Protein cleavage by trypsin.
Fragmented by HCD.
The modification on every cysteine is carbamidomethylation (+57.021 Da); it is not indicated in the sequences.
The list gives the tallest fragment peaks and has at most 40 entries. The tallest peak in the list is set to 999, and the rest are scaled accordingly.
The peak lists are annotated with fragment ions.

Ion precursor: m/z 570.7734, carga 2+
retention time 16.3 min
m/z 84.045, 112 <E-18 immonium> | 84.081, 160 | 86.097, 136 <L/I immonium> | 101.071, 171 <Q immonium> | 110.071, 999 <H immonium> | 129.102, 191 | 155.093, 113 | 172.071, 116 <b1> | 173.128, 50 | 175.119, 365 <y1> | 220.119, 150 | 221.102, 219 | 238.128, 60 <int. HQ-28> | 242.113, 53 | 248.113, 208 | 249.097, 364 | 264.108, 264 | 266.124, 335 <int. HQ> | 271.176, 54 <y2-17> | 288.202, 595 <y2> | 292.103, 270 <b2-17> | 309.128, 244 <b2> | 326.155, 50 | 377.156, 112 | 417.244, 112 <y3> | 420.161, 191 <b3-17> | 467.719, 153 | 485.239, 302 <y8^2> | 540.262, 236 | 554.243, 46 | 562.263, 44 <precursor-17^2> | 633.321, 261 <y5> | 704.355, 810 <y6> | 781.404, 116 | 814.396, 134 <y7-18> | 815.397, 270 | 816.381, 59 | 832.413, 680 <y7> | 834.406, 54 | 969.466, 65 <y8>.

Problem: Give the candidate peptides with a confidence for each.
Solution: [Carbamyl]-QHQASEEIR (0.99)

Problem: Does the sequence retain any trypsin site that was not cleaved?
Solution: The peptide contains none.